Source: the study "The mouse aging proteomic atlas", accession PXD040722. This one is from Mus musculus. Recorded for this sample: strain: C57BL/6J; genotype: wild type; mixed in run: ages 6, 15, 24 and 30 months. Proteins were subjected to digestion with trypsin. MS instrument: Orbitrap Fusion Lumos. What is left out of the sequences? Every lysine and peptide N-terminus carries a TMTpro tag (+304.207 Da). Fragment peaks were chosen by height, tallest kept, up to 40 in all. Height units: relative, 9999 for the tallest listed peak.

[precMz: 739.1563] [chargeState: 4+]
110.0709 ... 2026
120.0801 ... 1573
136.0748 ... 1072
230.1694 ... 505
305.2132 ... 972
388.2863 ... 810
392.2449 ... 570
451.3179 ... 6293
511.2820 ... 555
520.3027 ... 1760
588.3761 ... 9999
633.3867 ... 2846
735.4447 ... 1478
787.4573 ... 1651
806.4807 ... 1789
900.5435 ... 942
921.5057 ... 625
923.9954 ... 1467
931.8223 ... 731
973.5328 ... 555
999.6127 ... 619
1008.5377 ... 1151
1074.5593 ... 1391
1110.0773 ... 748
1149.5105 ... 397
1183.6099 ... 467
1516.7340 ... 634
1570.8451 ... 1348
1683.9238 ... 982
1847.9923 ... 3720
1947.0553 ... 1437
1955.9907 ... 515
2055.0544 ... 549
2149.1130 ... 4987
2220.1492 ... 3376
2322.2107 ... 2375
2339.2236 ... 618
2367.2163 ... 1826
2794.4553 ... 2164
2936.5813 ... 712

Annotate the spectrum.
451.3179: y1, 588.3761: y2, 735.4447: y3, 806.4807: y4, 921.5057: y5, 1008.5377: y6, 392.2449: b1, 520.3027: b2, 633.3867: b3, 787.4573: b5, 900.5435: b6, 999.6127: b7, 1570.8451: b13, 1683.9238: b14, 923.9954: b15++, 973.5328: b16++, 1074.5593: b18++, 1110.0773: b19++, 1183.6099: b20++, 2149.1130: y17-H2O, 110.0709: imm(H), 120.0801: imm(F), 136.0748: imm(Y), 305.2132: intact tag

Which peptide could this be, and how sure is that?
SQLPGIVAGGRDDLYVSDAFHK
How sure: near certain, 99%